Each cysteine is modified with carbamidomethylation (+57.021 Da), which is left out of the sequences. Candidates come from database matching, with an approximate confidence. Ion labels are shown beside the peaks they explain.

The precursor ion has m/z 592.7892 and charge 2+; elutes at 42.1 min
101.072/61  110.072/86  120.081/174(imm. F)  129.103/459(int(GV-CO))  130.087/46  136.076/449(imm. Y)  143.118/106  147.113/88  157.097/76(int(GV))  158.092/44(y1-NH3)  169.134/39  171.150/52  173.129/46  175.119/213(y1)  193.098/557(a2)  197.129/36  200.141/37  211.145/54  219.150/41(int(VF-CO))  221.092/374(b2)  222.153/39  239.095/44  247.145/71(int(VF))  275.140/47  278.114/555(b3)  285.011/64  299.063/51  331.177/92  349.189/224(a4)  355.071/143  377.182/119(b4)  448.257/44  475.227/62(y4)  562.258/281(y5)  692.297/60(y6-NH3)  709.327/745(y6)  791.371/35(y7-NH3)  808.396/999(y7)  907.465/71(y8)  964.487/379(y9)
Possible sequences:
#1 GYGVVFSNGER (confidence 0.99)
PTMs: none; Molecular formula: C52H77N15O17; Monoisotopic mass: 1183.5622 Da; Mass error: +1.4 ppm; Matched intensity: 84%; Bond coverage: 7 of 10; Protein: Cytochrome P450 2A6 (CYP2A6, P11509); Residues: 113-123; Organism: Homo sapiens; Precursor neutral mass: 1183.564 Da; Residues whose order the peaks leave open: G1-Y2, N8-E10

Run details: Sample from Homo sapiens. The sample: material: liver tissue; method: LC-MS/MS, Q Exactive HF. The proteins had been digested by trypsin. For these spectra the fragmentation method was HCD.